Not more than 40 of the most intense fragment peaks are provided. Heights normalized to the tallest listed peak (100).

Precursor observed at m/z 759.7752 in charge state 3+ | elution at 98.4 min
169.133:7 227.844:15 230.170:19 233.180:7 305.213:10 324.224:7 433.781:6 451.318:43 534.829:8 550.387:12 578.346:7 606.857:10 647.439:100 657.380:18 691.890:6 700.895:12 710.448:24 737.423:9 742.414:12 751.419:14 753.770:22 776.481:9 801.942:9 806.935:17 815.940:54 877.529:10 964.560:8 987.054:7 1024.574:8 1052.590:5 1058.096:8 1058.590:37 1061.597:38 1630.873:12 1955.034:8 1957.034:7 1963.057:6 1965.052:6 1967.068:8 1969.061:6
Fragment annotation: y3 at 647.439, b10(2+) at 815.940, y1 at 451.318, p-H2O(3+) at 753.770, b7(2+) at 657.380, b10-H2O(2+) at 806.935, b9(2+) at 751.419, b9-H2O(2+) at 742.414, b10 at 1630.873, y2 at 550.387, b8(2+) at 700.895, y5 at 877.529, whole tag at 305.213, b6(2+) at 606.857, y4 at 776.481, y6 at 964.560, b4(2+) at 534.829, b5(2+) at 578.346, y3(2+) at 324.224, b8-H2O(2+) at 691.890, b2(2+) at 433.781
Top hit: [TMTpro]-K[TMTpro]ETTSGTSTEPVK[TMTpro]
Estimated probability: 99%
Modifications: a TMTpro tag on the N-terminus, a TMTpro tag on K1 and a TMTpro tag on K13; Chemical formula: C80[13C]21H172N18[15N]6O33; Explained intensity: 63%; Taxon: Homo sapiens; Precursor neutral mass: 2276.304 Da

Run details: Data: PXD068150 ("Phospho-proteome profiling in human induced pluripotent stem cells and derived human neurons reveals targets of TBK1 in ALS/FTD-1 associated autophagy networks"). The sample was taken from Homo sapiens. Cell pellets lysed in guanidine HCl, reduced, alkylated, LysC/trypsin digested, TMTpro 18-plex labelled and pooled; TiO2 phosphopeptide enrichment with flow-through kept; high-pH reversed-phase fractionation; Orbitrap LC-MS/MS with HCD MS2. The peptides come from proteins digested with trypsin. The spectra were recorded with HCD fragmentation.